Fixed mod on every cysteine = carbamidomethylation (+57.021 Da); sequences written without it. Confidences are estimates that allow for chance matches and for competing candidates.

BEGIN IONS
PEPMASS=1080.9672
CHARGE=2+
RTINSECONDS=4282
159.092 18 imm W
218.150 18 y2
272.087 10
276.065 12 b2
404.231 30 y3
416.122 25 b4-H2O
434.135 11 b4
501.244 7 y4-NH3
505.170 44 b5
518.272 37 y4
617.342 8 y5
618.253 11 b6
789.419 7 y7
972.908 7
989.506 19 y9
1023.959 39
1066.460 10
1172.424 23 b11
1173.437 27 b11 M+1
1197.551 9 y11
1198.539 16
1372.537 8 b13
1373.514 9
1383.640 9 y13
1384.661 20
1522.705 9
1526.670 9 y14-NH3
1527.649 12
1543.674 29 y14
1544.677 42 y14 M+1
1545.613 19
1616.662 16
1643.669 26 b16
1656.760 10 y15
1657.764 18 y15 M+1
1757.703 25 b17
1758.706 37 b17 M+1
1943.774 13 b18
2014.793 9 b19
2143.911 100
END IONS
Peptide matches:
#1 DCSAAICSVADAETAVNWAK + a sodium ion in place of a proton (+21.982 Da) (site open) 90%
Neutral mass: 2159.920 Da

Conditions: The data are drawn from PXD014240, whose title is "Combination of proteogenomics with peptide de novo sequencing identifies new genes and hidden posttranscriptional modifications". The material is from Sordaria macrospora. Experimental condition: strain: R19027 (wild type); genotype: wild type; genome: PRJNA391581; material: mycelium; time: 7 days; medium: BMM liquid medium; method: trypsin digestion, pH 8. Enzymatic digestion was performed using trypsin.